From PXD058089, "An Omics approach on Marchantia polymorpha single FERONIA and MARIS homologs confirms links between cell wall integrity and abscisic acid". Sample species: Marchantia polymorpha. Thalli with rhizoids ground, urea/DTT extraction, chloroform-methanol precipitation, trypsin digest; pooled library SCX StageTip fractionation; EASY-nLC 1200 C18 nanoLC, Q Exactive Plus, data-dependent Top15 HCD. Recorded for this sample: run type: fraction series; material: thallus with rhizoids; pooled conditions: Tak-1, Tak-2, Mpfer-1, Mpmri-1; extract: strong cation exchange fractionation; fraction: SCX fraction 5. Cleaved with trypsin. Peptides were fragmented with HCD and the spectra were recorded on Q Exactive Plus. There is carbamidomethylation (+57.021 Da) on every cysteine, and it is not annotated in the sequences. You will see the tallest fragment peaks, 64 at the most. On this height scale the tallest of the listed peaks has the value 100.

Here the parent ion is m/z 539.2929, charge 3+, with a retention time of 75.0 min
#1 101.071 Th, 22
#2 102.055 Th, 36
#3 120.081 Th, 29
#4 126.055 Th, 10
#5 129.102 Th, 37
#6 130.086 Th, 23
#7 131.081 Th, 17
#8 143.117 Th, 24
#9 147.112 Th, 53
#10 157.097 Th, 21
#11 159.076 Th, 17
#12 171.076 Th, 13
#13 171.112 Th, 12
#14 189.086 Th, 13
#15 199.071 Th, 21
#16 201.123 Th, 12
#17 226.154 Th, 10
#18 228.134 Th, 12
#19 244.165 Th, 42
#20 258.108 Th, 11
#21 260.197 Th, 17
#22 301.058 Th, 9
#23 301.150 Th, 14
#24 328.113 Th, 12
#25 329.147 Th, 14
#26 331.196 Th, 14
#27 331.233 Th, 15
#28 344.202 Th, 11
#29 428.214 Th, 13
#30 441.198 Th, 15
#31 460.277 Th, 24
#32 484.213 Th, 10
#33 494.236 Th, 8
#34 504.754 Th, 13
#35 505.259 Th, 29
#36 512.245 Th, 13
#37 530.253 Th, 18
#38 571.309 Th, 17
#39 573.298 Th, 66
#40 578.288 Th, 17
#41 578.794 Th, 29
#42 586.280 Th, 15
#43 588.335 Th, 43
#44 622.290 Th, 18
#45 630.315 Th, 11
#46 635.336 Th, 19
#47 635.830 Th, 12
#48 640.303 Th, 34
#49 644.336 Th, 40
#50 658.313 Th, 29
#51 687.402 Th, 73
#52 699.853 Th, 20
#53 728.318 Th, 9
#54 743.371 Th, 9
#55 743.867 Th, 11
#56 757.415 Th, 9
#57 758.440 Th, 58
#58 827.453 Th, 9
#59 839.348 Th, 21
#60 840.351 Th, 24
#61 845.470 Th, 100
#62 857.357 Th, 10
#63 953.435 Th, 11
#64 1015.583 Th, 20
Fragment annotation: [(147.112, "y1"), (260.197, "y2"), (331.233, "y3"), (460.277, "y4"), (588.335, "y5"), (687.402, "y6"), (344.202, "y6^2"), (758.440, "y7"), (845.470, "y8"), (1015.583, "y10"), (157.097, "b2"), (530.253, "b7"), (658.313, "b9"), (130.086, "y1-17"), (571.309, "y5-17"), (827.453, "y8-18"), (512.245, "b7-18"), (640.303, "b9-18"), (129.102, "a2"), (630.315, "a9"), (131.081, "int. SA-28"), (143.117, "int. GL-28"), (159.076, "int. SA"), (171.076, "int. ST-18"), (171.112, "int. GL"), (189.086, "int. ST"), (201.123, "int. LS"), (228.134, "int. VQ"), (258.108, "int. QE"), (301.150, "int. TAAG"), (329.147, "int. QEA"), (428.214, "int. AVQE"), (101.071, "immonium Q"), (102.055, "immonium E")]
Top candidate: VGGGSTAAGLSAVQEAIK
Probability correct: 0.99
Mods: none
Elemental formula: C68H118N20O25
Calculated mass: 1614.8577 Da
Precursor error: -0.5 ppm
Matched intensity: 60%
Bond coverage: 12 of 17
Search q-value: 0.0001
Protein's organism: Marchantia polymorpha
Precursor neutral mass: 1614.857 Da